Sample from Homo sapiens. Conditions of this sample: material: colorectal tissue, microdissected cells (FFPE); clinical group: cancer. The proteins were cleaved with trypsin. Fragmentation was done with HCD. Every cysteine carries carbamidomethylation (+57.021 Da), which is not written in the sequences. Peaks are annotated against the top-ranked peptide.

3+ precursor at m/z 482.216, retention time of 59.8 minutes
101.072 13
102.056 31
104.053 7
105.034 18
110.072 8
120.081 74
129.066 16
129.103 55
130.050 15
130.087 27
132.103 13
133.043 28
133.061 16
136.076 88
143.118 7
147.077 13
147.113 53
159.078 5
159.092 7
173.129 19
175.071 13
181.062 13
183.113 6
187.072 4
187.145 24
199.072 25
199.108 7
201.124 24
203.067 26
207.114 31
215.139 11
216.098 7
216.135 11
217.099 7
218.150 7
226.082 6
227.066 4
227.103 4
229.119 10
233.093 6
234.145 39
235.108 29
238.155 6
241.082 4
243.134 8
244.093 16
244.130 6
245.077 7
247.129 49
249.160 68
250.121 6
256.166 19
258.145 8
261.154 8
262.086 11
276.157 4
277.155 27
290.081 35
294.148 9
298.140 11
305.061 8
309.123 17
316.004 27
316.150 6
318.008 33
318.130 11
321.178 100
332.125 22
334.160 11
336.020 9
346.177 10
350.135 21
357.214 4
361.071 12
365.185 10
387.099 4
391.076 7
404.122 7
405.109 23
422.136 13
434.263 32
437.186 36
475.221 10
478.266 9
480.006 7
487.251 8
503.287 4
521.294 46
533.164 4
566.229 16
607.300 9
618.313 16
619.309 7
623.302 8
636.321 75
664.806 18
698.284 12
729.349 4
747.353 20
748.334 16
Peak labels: y1 +K (147.113), y2 +S (234.145), y3 +S (321.178), y4 +I (434.263), y5 +S (521.294), y5^2+ (261.154), y6 +D (636.321), b2 +YI (277.155), b3 +C (437.186), b4 +E (566.229), y1-H2O (129.103), y1-NH3 (130.087), y2-H2O (216.135), y5-H2O (503.287), y6-H2O (618.313), y7-NH3 (747.353), a2 (249.160), internal DSI-H2O (298.140), internal DSI (316.150), internal CEN[Deamidated]-H2O (387.099), internal CEN[Deamidated] (405.109), internal CEN[Deamidated]Q (533.164), imm. Q (101.072), imm. E (102.056), imm. C(cam) (133.043), imm. Y (136.076)
Rank 1: YICEN[Deamidated]QDSISSK
Assignment confidence: likely
Other possibilities: YICENQ[Deamidated]DSISSK (long shot)
Positional isomers that this scan does not fully resolve.
From protein: Albumin (ALB, P02768); Organism: Homo sapiens; Observed mass: 1443.626 Da